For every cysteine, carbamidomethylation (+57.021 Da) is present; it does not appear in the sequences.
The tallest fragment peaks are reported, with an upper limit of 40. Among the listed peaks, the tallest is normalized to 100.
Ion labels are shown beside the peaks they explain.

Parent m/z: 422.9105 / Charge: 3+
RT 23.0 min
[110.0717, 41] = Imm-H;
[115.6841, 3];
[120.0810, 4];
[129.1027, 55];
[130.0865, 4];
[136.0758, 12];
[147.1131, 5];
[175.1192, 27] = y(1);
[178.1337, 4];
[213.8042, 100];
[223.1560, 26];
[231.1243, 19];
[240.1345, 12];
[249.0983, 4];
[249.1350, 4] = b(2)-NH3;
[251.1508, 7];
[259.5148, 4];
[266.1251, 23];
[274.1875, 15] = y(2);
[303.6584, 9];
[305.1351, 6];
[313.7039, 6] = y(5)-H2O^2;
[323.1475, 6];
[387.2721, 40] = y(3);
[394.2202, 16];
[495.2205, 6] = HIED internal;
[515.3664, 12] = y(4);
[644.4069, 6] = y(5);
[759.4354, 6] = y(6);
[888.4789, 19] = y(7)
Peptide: KHIEDEKLVR (confident, 99%)
PTMs: none
Mass error: +0.4 ppm
Share of listed intensity explained: 36%
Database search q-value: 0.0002
Neutral mass: 1265.710 Da

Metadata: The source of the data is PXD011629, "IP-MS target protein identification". Sample details: material: SDS-PAGE gel band of immunoprecipitate; treatment: immunoprecipitation with monoclonal antibody; extract: antibody pull-down, in-gel digest. The digest was prepared with trypsin. The spectra were recorded with HCD fragmentation.